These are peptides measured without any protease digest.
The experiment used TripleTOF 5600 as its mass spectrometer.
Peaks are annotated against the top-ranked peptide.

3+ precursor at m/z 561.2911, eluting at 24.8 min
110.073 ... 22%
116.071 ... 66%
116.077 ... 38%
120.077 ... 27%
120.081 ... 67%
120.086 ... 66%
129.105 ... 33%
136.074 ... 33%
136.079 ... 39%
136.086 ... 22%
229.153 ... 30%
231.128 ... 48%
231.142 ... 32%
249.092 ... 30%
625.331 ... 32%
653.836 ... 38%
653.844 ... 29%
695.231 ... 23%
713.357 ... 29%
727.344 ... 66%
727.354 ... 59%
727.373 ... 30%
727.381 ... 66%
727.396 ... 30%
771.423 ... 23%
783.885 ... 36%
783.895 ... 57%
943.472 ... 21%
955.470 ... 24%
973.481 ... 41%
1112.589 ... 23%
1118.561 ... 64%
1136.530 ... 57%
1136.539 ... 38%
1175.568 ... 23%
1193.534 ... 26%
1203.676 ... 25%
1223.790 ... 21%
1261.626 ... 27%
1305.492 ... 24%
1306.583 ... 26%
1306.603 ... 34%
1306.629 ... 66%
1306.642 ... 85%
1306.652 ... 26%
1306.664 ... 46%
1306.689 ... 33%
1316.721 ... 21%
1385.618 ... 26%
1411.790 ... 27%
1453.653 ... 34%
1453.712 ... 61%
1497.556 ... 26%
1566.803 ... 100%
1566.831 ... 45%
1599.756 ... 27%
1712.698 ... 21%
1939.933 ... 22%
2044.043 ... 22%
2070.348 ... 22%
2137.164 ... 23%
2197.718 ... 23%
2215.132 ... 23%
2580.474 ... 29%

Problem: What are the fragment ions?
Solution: 110.073 -> immonium H, 116.071 -> y1, 120.081 -> immonium F, 136.074 -> immonium Y, 229.153 -> y2, 625.331 -> b10²⁺, 653.836 -> b11²⁺, 727.354 -> b12²⁺, 771.423 -> b6, 783.895 -> b13²⁺, 955.470 -> b8-H2O, 973.481 -> b8, 1136.539 -> b9, 1175.568 -> y10, 1306.642 -> b11, 1453.712 -> b12, 1566.803 -> b13

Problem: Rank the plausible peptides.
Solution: {"KLQHYTDSYLGFLP": "almost certain, 99%"}

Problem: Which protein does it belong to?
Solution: N-acetylglucosamine-1-phosphotransferase subunits alpha/beta (GNPTAB, Q3T906), residues 880 to 893.